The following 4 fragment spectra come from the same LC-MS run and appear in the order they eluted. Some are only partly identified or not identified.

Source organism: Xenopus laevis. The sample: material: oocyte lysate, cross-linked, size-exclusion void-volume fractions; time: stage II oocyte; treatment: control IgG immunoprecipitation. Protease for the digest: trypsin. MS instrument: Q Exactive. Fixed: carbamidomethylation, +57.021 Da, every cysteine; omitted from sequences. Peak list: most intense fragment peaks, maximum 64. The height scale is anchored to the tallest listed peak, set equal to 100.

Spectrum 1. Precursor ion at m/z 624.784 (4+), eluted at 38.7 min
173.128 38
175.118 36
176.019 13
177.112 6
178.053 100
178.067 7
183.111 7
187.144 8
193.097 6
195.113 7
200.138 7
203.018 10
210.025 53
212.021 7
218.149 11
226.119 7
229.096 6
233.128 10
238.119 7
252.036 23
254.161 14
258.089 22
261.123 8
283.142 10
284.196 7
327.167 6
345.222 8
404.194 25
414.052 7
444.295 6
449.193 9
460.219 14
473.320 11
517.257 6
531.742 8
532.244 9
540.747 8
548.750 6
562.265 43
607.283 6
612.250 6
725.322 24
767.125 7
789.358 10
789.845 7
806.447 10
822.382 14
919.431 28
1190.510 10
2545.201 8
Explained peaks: no ion series assigned
Ranked matches: none found

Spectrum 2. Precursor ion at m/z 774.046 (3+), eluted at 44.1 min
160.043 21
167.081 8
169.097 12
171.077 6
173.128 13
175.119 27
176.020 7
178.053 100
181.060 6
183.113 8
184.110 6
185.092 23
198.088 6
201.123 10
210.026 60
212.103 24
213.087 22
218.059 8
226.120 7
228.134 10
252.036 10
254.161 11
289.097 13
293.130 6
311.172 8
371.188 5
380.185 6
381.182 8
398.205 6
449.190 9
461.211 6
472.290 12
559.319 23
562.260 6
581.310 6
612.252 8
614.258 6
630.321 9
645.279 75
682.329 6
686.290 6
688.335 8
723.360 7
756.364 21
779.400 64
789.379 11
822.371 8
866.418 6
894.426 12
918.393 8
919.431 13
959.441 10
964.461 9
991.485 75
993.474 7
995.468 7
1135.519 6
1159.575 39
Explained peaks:
175.119: y1+
472.290: y4+
559.319: y5+
779.400: y7+
894.426: y8+
991.485: y9+
1159.575: y11+
228.134: y4-NH3++
212.103: b2-H2O+
213.087: b2-NH3+
311.172: b3-H2O+
398.205: b4-H2O+
Ranked matches:
- QTVSISLSGCQPAPDGYSPSLR - 0.90

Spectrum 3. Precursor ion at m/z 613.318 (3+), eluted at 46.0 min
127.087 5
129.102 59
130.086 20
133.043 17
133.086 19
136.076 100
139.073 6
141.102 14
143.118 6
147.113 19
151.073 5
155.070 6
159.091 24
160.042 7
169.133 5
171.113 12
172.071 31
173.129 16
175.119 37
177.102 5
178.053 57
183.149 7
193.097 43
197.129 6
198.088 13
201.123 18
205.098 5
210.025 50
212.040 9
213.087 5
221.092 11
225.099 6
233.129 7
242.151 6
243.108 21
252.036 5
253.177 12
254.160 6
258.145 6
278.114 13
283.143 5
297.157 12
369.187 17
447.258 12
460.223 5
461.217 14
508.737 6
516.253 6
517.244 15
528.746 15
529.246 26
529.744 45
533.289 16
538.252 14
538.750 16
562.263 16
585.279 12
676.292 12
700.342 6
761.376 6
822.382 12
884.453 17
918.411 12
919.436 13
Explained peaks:
175.119: y1+
517.244: b4+
761.376: b12++
133.043: Imm-C(cam)
Ranked matches:
- KCEVRFLICTDVAAR - 0.40

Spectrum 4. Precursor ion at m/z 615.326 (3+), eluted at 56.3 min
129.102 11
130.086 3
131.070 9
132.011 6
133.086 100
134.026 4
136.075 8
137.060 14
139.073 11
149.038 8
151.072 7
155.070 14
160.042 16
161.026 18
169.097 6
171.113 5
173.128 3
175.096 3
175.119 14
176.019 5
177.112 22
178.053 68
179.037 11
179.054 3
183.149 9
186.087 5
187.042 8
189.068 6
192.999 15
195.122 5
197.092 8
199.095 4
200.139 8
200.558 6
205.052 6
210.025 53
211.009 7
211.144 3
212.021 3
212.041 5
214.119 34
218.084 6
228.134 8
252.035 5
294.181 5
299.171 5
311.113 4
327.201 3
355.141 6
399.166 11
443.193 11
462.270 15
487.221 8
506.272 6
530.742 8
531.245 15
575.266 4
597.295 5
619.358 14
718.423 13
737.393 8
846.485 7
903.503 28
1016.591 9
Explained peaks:
294.181: y2+
462.270: y4+
737.393: y7+
228.134: b2+
299.171: b3+
129.102: y1-H2O+
130.086: y1-NH3+
200.139: a2+
Ranked matches:
- VQAANQLGDPLGAFPAFK - 0.90